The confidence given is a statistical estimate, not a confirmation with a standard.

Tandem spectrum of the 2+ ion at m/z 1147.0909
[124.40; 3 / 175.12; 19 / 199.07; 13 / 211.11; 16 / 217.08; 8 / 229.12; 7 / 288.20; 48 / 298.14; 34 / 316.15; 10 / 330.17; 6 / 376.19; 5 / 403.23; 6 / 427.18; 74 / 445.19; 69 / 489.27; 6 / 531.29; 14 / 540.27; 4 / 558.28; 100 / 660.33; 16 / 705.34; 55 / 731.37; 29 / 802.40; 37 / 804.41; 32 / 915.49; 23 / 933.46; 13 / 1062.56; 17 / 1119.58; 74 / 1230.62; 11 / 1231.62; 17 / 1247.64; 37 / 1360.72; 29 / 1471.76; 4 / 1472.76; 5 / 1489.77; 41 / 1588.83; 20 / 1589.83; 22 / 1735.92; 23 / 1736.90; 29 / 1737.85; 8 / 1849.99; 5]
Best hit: [+42.0106]-SVSEIFVELQGFLAAEQDIR
Match probability: 99%
Modified residues: acetylation on the N-terminus | Molecular formula: C103H161N25O34 | Calculated mass: 2292.1638 Da | Share of listed intensity explained: 93% | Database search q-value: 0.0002 | Measured neutral mass: 2292.167 Da | Order not shown by the fragments: S1-V2
Assignments: y1 = 175.12, y2 = 288.20, y3 = 403.23, y4 = 531.29, y5 = 660.33, y6 = 731.37, y7 = 802.40, y8 = 915.49, y9 = 1062.56, y10 = 1119.58, y11 = 1247.64, y12 = 1360.72, y13 = 1489.77, y14 = 1588.83, b2 = 229.12, b3 = 316.15, b4 = 445.19, b5 = 558.28, b6 = 705.34, b7 = 804.41, b8 = 933.46, b11 = 1231.62, y11-17 = 1230.62, y13-18 = 1471.76, b2-18 = 211.11, b3-18 = 298.14, b4-18 = 427.18, b5-18 = 540.27, internal-SE-18 = 199.07, internal-SE = 217.08, internal-SEI = 330.17, internal-FVE = 376.19, internal-EIFV = 489.27, y13-18 M+1 = 1472.76, y14 M+1 = 1589.83

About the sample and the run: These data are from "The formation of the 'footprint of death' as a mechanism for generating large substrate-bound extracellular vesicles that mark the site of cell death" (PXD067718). Organism(s): Homo sapiens. Sample details: strain: A431; treatment: BH3-mimetic cocktail (ABT-737 plus S63845); dose: 2.5 µM ABT-737, 0.5 µM S63845. Proteolysis: trypsin. Setup: Orbitrap Eclipse, HCD.